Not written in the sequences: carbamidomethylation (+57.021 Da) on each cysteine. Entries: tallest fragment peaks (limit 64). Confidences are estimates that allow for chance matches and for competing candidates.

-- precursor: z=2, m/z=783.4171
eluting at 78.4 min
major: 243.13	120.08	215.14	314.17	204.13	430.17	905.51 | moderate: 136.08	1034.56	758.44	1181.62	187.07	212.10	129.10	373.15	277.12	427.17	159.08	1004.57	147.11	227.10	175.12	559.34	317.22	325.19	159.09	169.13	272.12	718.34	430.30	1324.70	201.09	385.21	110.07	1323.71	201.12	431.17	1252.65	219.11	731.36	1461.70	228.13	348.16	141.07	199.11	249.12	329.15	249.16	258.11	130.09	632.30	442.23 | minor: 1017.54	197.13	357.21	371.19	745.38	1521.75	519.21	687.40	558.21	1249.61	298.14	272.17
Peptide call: LEAAFEFAQELIGK - very strong, 99%
Mass error: +3.8 ppm
Matched intensity: 62%
Cleavages seen: 12 of 13
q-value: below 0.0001
Fragment annotation: 120.08 -> imm. F | 129.10 -> y1-H2O | 130.09 -> y1-NH3 | 147.11 -> y1 | 201.09 -> internal-EA | 204.13 -> y2 | 215.14 -> a2 | 219.11 -> internal-AF | 243.13 -> b2 | 249.12 -> internal-FE-CO | 258.11 -> internal-QE | 272.12 -> internal-EAA | 277.12 -> internal-FE | 314.17 -> b3 | 317.22 -> y3 | 329.15 -> internal-AQE | 348.16 -> internal-AFE | 357.21 -> a4 | 371.19 -> internal-QEL | 385.21 -> b4 | 430.30 -> y4 | 442.23 -> internal-AQEL | 559.34 -> y5 | 687.40 -> y6 | 758.44 -> y7 | 905.51 -> y8 | 1034.56 -> y9 | 1181.62 -> y10 | 1249.61 -> b11 | 1252.65 -> y11 | 1323.71 -> y12

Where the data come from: The proteins had been digested by trypsin. Precursors were fragmented using HCD.